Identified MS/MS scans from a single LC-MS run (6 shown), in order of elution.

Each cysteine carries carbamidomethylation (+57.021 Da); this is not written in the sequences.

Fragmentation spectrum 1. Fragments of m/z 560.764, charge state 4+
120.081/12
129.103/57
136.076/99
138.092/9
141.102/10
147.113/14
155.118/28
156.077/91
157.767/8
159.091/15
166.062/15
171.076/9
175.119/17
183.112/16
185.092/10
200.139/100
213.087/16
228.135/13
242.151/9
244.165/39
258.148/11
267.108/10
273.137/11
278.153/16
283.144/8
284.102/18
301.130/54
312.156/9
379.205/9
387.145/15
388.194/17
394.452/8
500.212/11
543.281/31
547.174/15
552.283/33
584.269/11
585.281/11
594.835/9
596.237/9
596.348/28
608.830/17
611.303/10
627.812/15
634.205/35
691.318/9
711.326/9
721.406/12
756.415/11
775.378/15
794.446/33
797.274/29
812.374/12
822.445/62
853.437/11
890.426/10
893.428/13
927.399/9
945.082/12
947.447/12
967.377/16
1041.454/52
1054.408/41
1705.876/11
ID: NLTLRPAGPEHSGLYSCCAH
Confidence: highly likely
Assigned peaks:
156.077 → y1+
387.145 → y3+
547.174 → y4+
634.205 → y5+
797.274 → y6+
967.377 → y8+
1054.408 → y9+
596.237 → y10++
228.135 → b2+
312.156 → b3-NH3+
200.139 → a2+
136.076 → imm(Y)

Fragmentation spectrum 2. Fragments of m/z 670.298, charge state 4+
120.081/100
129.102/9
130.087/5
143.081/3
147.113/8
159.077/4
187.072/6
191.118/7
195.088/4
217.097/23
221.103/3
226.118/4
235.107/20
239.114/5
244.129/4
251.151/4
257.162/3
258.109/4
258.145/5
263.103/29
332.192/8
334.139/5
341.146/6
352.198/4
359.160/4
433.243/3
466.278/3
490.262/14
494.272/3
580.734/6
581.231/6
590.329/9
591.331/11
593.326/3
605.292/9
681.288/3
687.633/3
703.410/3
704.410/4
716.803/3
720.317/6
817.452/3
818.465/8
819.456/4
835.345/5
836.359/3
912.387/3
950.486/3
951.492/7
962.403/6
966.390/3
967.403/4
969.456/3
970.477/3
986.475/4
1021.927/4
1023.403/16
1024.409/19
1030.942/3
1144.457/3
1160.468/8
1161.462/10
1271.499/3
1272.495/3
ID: FDAATLHTSTAMAAQHGMDDDGTGQK picked at isotope +1
Confidence: highly likely
Assigned peaks:
147.113 → y1+
332.192 → y3+
433.243 → y4+
490.262 → y5+
605.292 → y6+
720.317 → y7+
835.345 → y8+
966.390 → y9+
1023.403 → y10+
1160.468 → y11+
580.734 → y11++
263.103 → b2+
334.139 → b3+
129.102 → y1-H2O+
130.087 → y1-NH3+
257.162 → y2-H2O+
258.145 → y2-NH3+
1271.499 → y12-NH3+
235.107 → a2+
143.081 → AA internal
159.077 → GT internal
187.072 → DA internal
195.088 → HG internal
221.103 → HT-H2O internal
226.118 → AAT-H2O internal
239.114 → HT internal
244.129 → AAT internal
251.151 → LH internal
258.109 → DAA internal
352.198 → TLH internal
120.081 → imm(F)
581.231 → y11++ 13C
1024.409 → y10+ 13C
1161.462 → y11+ 13C
1272.495 → y12-NH3+ 13C

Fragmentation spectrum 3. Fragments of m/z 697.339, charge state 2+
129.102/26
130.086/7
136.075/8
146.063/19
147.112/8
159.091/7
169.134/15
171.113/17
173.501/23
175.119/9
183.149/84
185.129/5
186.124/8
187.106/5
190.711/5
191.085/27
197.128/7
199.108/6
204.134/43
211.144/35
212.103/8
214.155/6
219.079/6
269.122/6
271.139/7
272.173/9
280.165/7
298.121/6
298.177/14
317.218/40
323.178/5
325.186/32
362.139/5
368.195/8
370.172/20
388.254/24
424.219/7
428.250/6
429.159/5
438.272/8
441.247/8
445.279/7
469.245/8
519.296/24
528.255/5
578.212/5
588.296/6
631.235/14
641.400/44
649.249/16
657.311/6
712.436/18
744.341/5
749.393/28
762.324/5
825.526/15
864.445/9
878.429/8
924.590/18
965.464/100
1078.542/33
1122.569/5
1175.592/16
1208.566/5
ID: MSPLSETEMALGK
Confidence: almost certain
Assigned peaks:
147.112 → y1+
204.134 → y2+
317.218 → y3+
388.254 → y4+
519.296 → y5+
749.393 → y7+
878.429 → y8+
965.464 → y9+
1078.542 → y10+
1175.592 → y11+
588.296 → y11++
219.079 → b2+
129.102 → y1-H2O+
130.086 → y1-NH3+
186.124 → y2-H2O+
187.106 → y2-NH3+
298.121 → b3-H2O+
191.085 → a2+
280.165 → SPL-H2O internal
298.177 → SPL internal
362.139 → TEM internal
657.311 → PLSETE internal

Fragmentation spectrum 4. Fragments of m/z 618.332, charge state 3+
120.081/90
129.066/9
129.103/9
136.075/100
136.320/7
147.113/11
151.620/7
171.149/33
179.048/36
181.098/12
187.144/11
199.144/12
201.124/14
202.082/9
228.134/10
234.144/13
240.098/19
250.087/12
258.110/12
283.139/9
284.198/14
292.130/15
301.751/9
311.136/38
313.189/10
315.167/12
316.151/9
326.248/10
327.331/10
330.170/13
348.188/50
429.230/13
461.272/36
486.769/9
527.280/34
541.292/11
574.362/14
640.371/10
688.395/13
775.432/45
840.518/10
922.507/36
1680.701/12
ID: VVEQALYQFSNLLNSK
Confidence: almost certain
Assigned peaks:
147.113 → y1+
234.144 → y2+
348.188 → y3+
461.272 → y4+
574.362 → y5+
688.395 → y6+
775.432 → y7+
922.507 → y8+
199.144 → b2+
527.280 → b5+
640.371 → b6+
129.103 → y1-H2O+
171.149 → a2+
202.082 → SN internal
228.134 → NL internal
240.098 → EQ-H2O internal
258.110 → EQ internal
292.130 → YQ internal
313.189 → QAL internal
315.167 → SNL internal
120.081 → imm(F)
136.075 → imm(Y)

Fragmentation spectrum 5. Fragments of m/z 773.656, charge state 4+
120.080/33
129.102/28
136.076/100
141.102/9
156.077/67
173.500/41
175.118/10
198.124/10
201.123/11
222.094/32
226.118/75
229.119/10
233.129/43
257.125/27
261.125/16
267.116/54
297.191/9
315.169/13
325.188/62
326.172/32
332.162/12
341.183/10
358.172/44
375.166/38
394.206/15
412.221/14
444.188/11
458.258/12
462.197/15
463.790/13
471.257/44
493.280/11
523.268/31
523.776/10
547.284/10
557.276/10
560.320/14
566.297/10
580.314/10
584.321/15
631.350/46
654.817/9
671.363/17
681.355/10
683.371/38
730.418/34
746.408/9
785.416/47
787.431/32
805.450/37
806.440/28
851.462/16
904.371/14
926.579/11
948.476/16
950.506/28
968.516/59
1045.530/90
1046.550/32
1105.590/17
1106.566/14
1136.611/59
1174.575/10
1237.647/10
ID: SKLEFSIYPAPQVSTAVVEPYNSILTTH
Confidence: almost certain
Assigned peaks:
156.077 → y1+
257.125 → y2+
358.172 → y3+
471.257 → y4+
671.363 → y6+
785.416 → y7+
948.476 → y8+
1045.530 → y9+
523.268 → y9++
1174.575 → y10+
458.258 → b4+
805.450 → b7+
968.516 → b8+
1136.611 → b10+
681.355 → b12++
198.124 → b2-H2O+
787.431 → b7-H2O+
950.506 → b8-H2O+
201.123 → SI internal
226.118 → PQ internal
229.119 → VE internal
233.129 → YP-CO internal
261.125 → YP internal
315.169 → QVS internal
325.188 → PQV internal
326.172 → VEP internal
332.162 → YPA internal
375.166 → PYN internal
394.206 → PAPQ internal
412.221 → PQVS internal
462.197 → PYNS internal
493.280 → PAPQV internal
120.080 → imm(F)
136.076 → imm(Y)

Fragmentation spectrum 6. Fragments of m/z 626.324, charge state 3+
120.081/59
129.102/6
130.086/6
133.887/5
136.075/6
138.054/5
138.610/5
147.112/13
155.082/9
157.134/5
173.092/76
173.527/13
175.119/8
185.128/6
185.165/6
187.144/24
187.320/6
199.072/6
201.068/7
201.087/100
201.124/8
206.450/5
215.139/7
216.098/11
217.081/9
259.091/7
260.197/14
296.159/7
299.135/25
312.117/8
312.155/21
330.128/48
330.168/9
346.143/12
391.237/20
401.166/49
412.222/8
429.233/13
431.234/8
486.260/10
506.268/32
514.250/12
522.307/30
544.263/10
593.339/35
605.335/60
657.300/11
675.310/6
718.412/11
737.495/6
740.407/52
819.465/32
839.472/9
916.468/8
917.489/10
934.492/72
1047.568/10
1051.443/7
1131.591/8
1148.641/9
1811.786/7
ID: AEEAISQTIDTIVDMIK
Confidence: almost certain
Assigned peaks:
147.112 → y1+
260.197 → y2+
391.237 → y3+
506.268 → y4+
605.335 → y5+
718.412 → y6+
819.465 → y7+
934.492 → y8+
1047.568 → y9+
201.087 → b2+
330.128 → b3+
401.166 → b4+
514.250 → b5+
129.102 → y1-H2O+
130.086 → y1-NH3+
916.468 → y8-H2O+
1131.591 → y10-NH3+
312.117 → b3-H2O+
173.092 → a2+
157.134 → AI-CO internal
185.128 → AI internal
187.144 → TI-CO internal
199.072 → DT-H2O internal
201.124 → IS internal
215.139 → TI internal
216.098 → SQ internal
217.081 → DT internal
259.091 → EE internal
312.155 → TID-H2O internal
330.168 → TID internal
346.143 → VDM internal
429.233 → DTIV internal

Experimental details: Derived from Homo sapiens. Experimental condition: strain: HCA2-hTert; material: primary fibroblasts; genotype: wild type; treatment: heavy SILAC labeling (13C6 Arg, 13C6 Lys); time: 0 days of labeling; medium: SILAC MEM with 15% dialyzed FBS; setting: confluent quiescent culture. Tandem mass spectra were obtained by HCD.